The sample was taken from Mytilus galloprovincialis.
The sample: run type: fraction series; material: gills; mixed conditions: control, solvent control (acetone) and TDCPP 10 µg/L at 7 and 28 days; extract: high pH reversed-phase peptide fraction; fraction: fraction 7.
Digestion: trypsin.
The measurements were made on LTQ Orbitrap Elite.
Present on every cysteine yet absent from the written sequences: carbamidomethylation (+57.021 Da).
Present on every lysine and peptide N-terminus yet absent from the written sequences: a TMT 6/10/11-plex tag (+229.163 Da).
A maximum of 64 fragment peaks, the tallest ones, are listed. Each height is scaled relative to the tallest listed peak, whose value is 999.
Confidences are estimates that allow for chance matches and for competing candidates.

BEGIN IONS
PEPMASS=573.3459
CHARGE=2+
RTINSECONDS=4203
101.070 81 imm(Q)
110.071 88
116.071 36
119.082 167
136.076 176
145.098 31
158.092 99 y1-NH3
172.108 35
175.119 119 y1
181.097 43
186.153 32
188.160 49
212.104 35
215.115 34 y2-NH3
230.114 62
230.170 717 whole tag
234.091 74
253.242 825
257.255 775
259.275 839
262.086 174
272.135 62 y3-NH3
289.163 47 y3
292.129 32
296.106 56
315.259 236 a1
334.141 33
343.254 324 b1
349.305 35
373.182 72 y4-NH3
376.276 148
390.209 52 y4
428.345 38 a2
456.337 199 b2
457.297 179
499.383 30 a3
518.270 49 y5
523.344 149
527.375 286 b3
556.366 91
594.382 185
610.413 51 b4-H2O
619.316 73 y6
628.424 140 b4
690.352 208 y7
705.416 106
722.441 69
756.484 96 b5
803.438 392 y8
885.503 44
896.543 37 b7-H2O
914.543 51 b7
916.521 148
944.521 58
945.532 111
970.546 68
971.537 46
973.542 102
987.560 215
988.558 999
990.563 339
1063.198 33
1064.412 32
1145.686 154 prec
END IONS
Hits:
1. LLATQTGGR (confident)
Formula: C46[13C]4H89N14[15N]O15; Error: +0.5 ppm; Cleavages seen: 8 of 8; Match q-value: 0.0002; Source protein: VWFA domain-containing protein (MGAL_10B062745, A0A8B6BTV5); Taxon: Mytilus galloprovincialis; Observed mass: 1144.677 Da; Residues whose order the peaks leave open: none